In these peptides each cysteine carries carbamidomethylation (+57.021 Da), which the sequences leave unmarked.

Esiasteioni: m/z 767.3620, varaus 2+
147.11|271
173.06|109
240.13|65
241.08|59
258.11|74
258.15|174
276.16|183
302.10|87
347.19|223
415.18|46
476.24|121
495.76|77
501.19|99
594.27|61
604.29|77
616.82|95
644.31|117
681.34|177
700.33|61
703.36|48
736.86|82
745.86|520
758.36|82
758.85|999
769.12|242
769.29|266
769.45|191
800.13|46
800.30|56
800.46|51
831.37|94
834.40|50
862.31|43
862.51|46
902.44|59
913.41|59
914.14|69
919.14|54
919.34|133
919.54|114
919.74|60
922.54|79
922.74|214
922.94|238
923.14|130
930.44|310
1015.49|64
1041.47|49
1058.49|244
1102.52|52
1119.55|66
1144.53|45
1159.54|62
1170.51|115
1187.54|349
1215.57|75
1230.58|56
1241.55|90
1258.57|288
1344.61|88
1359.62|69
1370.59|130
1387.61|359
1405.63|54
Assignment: (carb)-EEIERMVQEAEK
How sure: probable
Modifications: carbamylation on the N-terminus | Theoretical neutral mass: 1532.7141 Da | Mass error: -3.0 ppm | Bonds covered: 11 of 11 | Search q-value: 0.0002 | Organism: Homo sapiens | Measured neutral mass: 1532.709 Da
Peaks accounted for: 758.85 parent-NH3++ | 1387.61 b11+ | 1187.54 b9+ | 930.44 b7+ | 1258.57 b10+ | 147.11 y1+ | 1058.49 b8+ | 347.19 y3+ | 276.16 y2+ | 681.34 y11++ | 258.15 y2-H2O+ | 1370.59 b11-NH3+ | 476.24 y4+ | 1170.51 b9-NH3+ | 173.06 b1+ | 616.82 y10++ | 831.37 b6+ | 1241.55 b10-NH3+ | 302.10 b2+ | 758.36 parent-H2O++ | 495.76 y8++ | 604.29 y5+ | 258.11 QE internal | 1359.62 a11+ | 1119.55 y9+ | 1159.54 a9+ | 700.33 b5+ | 594.27 b9++ | 913.41 b7-NH3+ | 902.44 a7+ | 1230.58 a10+ | 1102.52 y9-NH3+ | 834.40 y7+ | 1041.47 b8-NH3+ | 703.36 y6+ | 415.18 b3+

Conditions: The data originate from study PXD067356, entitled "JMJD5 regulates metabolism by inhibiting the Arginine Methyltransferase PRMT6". The study's record names Homo sapiens and Mus musculus. Enzymatic digestion was performed using trypsin. Fragment spectra were generated by HCD and measured on Orbitrap Fusion Lumos.